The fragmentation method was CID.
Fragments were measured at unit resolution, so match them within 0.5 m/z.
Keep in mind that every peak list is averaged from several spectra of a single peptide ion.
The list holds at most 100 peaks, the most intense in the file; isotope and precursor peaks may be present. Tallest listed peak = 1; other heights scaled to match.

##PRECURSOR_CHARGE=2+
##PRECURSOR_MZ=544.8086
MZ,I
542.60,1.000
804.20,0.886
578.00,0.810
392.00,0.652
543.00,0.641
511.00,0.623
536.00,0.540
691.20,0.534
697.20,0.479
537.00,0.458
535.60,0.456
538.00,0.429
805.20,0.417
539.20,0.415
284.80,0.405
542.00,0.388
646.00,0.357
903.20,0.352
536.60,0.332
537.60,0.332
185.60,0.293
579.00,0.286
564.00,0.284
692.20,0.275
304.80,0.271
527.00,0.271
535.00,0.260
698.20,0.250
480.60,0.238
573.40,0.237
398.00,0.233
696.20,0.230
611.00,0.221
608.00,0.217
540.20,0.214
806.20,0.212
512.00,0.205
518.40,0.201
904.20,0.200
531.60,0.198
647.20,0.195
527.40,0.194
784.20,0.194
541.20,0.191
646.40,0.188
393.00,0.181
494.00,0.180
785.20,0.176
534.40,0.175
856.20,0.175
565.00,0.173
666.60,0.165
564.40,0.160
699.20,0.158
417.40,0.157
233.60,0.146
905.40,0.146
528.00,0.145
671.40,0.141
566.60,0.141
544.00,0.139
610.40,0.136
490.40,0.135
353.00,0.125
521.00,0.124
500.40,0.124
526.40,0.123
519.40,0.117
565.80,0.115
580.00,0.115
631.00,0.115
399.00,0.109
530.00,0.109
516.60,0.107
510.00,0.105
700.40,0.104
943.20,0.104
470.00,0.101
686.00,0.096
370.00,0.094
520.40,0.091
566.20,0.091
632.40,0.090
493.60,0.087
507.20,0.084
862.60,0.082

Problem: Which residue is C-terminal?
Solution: K, lysine.

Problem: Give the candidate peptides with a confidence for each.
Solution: GQVLLWSASK
Match probability: 99%

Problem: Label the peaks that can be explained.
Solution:
| m/z | ion |
|---|---|
| 284.80 | b3 |
| 304.80 | y3 |
| 370.00 | a4 |
| 392.00 | y4 |
| 393.00 | y4 13C |
| 398.00 | b4 |
| 494.00 | b5-17 |
| 511.00 | b5 |
| 512.00 | b5 13C |
| 535.60 | parent-18^2+ |
| 578.00 | y5 |
| 579.00 | y5 13C |
| 691.20 | y6 |
| 692.20 | y6 13C |
| 697.20 | b6 |
| 698.20 | b6 13C |
| 784.20 | b7 |
| 804.20 | y7 |
| 805.20 | y7 13C |
| 903.20 | y8 |
| 904.20 | y8 13C |

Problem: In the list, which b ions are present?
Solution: b3, b4, b5, b6 and b7.

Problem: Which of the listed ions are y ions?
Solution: y3, y4, y5, y6, y7 and y8.

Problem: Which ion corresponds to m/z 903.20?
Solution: The identity of the m/z 903.20 peak is y8: the last 8 residues (VLLWSASK), charge 1+.